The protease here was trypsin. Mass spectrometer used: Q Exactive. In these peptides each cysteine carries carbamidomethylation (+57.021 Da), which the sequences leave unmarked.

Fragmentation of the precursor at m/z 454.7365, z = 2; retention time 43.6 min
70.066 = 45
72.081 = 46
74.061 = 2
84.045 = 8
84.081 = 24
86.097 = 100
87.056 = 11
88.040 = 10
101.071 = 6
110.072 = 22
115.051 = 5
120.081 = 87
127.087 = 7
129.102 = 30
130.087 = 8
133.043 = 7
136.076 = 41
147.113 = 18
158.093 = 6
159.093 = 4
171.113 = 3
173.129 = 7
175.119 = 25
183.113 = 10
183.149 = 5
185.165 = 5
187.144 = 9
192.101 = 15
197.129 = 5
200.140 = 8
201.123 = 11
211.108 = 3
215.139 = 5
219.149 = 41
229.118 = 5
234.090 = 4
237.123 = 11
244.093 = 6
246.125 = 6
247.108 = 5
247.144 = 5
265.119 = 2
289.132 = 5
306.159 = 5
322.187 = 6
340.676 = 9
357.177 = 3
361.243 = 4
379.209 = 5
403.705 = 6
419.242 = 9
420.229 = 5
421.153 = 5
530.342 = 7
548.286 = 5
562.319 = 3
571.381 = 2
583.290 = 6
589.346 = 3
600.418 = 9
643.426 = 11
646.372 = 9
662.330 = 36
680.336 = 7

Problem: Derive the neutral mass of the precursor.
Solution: 907.458 Da = 2 × (m/z − 1.00728).

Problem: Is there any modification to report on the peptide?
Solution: The answer is no.

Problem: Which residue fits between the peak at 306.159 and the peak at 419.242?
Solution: The residue mass of leucine or isoleucine (L/I) is 113.084, which matches the gap of 113.083.

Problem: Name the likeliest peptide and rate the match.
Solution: FVNEIMR 0.85 or FVNELMR 0.15

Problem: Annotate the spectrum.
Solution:
imm. V: 72.081
imm. E-H2O: 84.045
imm. L/I: 86.097
imm. N: 87.056
imm. F: 120.081
y1-NH3: 158.093
y1: 175.119
a2: 219.149
int(NE): 244.093
b2: 247.144
y2-NH3: 289.132
y2: 306.159
int(NEI): 357.177
y3: 419.242
y4: 548.286
y5: 662.330

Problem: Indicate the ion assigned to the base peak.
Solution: At m/z 86.097 the ion is imm. L/I, which denotes the immonium ion of leucine or isoleucine.

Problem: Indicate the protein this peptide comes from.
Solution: V-type proton ATPase subunit a (DPMN_026949, A0A9D4RD15), residues 51 to 57 (shared; other genes: 1).

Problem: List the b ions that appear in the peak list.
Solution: b2.